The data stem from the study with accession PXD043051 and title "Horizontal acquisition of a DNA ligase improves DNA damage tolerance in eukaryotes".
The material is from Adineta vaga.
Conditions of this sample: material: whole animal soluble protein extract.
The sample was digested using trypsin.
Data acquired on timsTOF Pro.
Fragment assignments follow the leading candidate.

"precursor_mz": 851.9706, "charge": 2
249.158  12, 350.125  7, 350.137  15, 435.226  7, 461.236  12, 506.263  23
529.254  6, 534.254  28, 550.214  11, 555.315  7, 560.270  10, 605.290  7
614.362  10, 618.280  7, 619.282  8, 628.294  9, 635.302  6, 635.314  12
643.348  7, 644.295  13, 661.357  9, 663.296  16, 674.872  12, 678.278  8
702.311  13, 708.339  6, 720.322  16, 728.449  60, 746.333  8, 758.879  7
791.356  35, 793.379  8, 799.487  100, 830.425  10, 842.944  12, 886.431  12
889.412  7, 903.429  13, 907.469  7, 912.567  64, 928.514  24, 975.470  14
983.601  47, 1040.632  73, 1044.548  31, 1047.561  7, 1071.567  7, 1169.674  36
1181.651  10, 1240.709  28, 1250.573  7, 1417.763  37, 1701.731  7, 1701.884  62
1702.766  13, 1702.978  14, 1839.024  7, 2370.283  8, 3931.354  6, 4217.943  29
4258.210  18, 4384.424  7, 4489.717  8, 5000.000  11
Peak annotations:
| m/z | ion |
|---|---|
| 728.45 | y6 |
| 799.49 | y7 |
| 912.57 | y8 |
| 983.60 | y9 |
| 1040.63 | y10 |
| 1169.67 | y11 |
| 1240.71 | y12 |
| 350.14 | b3 |
| 534.25 | b5 |
| 663.30 | b6 |
| 720.32 | b7 |
| 791.36 | b8 |
| 975.47 | b10 |
| 614.36 | y5-NH3 |
| 702.31 | b7-H2O |
| 886.43 | b9-H2O |
| 506.26 | a5 |
| 635.30 | a6 |
| 842.94 | p-H2O²⁺ |
Best match: GEYLAEGAIAPIVMLR
Assignment confidence: 99%
Modifications: none | Formula: C77H127N19O22S | Calculated mass: 1701.9124 Da | Precursor mass error: +8.4 ppm | Intensity explained: 53% | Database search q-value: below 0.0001 | From protein: Choline-sulfatase (XAT740_LOCUS38821, A0A815S803) | Location: 383-398